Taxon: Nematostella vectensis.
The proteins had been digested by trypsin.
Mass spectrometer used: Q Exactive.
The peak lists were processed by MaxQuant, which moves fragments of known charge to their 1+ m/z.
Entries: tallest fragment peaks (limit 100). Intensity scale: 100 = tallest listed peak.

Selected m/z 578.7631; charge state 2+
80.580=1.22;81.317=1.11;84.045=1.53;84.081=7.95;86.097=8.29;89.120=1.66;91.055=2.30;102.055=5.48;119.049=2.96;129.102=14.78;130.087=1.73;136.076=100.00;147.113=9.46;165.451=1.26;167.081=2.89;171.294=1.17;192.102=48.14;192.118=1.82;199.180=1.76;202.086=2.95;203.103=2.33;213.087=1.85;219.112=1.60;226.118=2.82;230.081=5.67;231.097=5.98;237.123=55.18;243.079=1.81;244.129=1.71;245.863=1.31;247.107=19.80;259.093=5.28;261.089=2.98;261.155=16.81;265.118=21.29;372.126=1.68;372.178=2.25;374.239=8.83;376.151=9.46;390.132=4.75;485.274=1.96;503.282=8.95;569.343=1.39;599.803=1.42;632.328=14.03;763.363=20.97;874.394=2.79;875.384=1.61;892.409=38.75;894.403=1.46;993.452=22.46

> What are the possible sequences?
YTEMEELNK
Probability correct: 99%
Other contenders: nothing close

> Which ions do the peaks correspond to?
136.076,Y immonium
237.123,a2
892.409,y7
993.452,y8
265.118,b2
763.363,y6
247.107,b2-H2O
261.155,y2
129.102,y1-H2O
632.328,y5
147.113,y1
376.151,b3-H2O
503.282,y4
374.239,y3
86.097,L/I immonium
84.081,K-NH3 immonium
231.097,int. TE
102.055,E immonium
259.093,int. EE
390.132,int. EME
261.089,int. EM
874.394,y7-H2O
203.103,int. TE-CO
372.178,int. EEL
485.274,y4-H2O
213.087,int. TE-H2O
243.079,int. EM-H2O
130.087,y1-NH3
244.129,y2-NH3
875.384,y7-NH3
84.045,E-H2O immonium

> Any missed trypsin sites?
No missed cleavages.

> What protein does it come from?
Histidine kinase/HSP90-like ATPase domain-containing protein (NEMVEDRAFT_v1g178640, A7RJ66), residues 278 to 286 (shared; other genes: 1).

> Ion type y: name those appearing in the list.
y1, y2, y3, y4, y5, y6, y7 and y8.